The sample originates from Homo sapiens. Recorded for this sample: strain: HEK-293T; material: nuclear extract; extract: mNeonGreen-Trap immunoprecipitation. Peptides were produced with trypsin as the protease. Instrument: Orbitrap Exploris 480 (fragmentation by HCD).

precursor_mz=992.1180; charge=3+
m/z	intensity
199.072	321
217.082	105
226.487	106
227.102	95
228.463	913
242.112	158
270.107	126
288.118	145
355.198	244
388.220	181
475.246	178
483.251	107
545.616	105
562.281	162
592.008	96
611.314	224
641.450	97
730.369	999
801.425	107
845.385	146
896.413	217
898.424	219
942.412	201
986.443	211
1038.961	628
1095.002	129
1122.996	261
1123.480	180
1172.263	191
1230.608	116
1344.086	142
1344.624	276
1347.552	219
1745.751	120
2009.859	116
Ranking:
* (+42.01)-SSAPEKQQPPHGGGGGGGGGGGAAMDPASSGPSK [90%]
Mods: acetylation on the N-terminus | Molecular formula: C120H188N40O47S | Mass error: +1.7 ppm | Explained intensity: 62% | Backbone bonds with an ion: 9 of 33 | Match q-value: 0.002 | Neutral mass: 2973.332 Da
Fragment matches: 199.072 [b2-18], 217.082 [b2], 227.102 [internal PE], 242.112 [internal SGP], 270.107 [b3-18], 288.118 [b3], 355.198 [internal PEK], 388.220 [y4], 475.246 [y5], 483.251 [internal PEKQ], 562.281 [y6], 611.314 [internal PEKQQ], 730.369 [y8], 845.385 [y9], 896.413 [y31(3+)], 898.424 [b8], 986.443 [precursor-17(3+)], 1038.961 [y26(2+)], 1122.996 [b26(2+)], 1745.751 [y23]